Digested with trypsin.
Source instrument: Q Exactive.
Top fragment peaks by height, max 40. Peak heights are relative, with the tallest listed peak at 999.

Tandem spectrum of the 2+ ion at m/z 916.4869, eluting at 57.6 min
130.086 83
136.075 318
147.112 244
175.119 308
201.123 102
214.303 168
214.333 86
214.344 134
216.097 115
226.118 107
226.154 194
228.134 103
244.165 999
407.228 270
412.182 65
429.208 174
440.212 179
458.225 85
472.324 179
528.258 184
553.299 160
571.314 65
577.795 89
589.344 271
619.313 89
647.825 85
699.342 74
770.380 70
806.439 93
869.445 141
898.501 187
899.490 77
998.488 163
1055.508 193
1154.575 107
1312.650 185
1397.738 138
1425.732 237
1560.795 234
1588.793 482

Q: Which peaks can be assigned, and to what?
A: 147.112: y1 +K, 244.165: y2 +P, 407.228: y3 +Y, 699.342: b7, 770.380: b8 +A, 869.445: b9 +V, 998.488: b10 +E, 1055.508: b11 +G, 528.258: b11 2+, 1154.575: b12 +V, 577.795: b12 2+, 1312.650: b14 +TG, 1425.732: b15 +L, 1588.793: b16 +Y, 130.086: y1-NH3, 226.154: y2-H2O, 619.313: b13-H2O 2+, 647.825: b14-H2O 2+, 1397.738: a15, 1560.795: a16, 201.123: int. VT, 136.075: Y immonium

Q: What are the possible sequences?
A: RAGGEVEAVEGVTGLYPK
Match probability: 99%

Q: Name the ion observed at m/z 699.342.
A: mz=699.342; ion=b7; description=the first 7 residues (RAGGEVE), charge 1+

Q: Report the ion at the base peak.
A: The annotation at m/z 244.165 is y2, which stands for the last 2 residues (PK), charge 1+.